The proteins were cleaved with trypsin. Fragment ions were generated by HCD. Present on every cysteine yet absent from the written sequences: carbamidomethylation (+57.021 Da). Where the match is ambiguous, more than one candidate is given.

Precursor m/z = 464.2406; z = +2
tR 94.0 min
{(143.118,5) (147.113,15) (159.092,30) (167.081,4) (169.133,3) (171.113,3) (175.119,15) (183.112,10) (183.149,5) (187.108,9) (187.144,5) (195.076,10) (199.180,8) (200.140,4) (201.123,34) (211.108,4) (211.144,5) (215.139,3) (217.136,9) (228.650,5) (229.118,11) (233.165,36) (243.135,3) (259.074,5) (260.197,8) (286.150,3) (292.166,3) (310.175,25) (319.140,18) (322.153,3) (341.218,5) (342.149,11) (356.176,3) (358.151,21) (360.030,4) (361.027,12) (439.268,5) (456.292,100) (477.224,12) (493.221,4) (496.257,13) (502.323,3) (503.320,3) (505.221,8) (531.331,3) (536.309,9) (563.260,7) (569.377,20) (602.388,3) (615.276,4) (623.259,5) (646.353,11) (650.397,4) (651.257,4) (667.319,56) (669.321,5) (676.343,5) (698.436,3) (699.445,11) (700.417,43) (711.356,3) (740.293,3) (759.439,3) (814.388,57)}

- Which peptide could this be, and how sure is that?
  IFGNWYK
Estimated probability: 98%

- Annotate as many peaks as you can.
  147.113	y1 +K
310.175	y2 +Y
496.257	y3 +W
667.319	y5 +GN
814.388	y6 +F
292.166	y2-H2O
233.165	a2
319.140	FGN internal
358.151	GNW internal
505.221	FGNW internal
159.092	W immonium